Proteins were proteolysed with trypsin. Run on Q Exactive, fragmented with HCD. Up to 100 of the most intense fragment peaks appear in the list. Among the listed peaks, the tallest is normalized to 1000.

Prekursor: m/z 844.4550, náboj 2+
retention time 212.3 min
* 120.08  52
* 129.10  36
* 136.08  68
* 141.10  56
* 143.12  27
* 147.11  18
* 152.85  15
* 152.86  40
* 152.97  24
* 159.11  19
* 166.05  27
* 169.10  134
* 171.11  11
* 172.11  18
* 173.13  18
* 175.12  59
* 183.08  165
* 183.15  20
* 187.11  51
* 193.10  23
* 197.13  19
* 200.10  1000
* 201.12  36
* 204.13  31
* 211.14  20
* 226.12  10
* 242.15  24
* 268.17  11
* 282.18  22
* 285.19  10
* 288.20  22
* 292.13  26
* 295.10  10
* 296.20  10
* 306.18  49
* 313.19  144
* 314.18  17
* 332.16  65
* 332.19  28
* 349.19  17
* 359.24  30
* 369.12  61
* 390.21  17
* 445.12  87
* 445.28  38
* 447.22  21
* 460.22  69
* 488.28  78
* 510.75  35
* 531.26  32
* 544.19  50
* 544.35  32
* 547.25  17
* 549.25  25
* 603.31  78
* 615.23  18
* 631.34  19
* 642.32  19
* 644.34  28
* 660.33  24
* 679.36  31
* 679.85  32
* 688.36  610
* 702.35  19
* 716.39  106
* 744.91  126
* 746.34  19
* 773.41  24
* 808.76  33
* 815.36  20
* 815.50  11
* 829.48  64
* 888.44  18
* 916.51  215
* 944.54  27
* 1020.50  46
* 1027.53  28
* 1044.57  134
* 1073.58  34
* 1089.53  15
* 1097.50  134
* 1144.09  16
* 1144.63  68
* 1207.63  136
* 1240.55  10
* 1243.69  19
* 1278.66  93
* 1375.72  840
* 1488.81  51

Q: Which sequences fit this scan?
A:
#1 AQIPAYQSLIDEALR: near certain

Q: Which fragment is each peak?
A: Y immonium 136.08, internal-PA-CO 141.10, internal-PA 169.10, a2 172.11, internal-SL-CO 173.13, y1 175.12, b2-NH3 183.08, internal-IP-CO 183.15, b2 200.10, internal-SL 201.12, internal-IP 211.14, internal-QI 242.15, internal-IPA 282.18, a3 285.19, y2 288.20, internal-YQ 292.13, b3 313.19, internal-PAY 332.16, y3 359.24, internal-PAYQ 460.22, y4 488.28, internal-PAYQS 547.25, y5 603.31, b6 644.34, internal-PAYQSL 660.33, y12-H2O^2 679.36, y12-NH3^2 679.85, y12^2 688.36, y6 716.39, y13^2 744.91, y7 829.48, y8 916.51, y9-NH3 1027.53, y9 1044.57, y10 1207.63, y11 1278.66, y12 1375.72, y13 1488.81

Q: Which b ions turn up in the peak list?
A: b2, b3 and b6.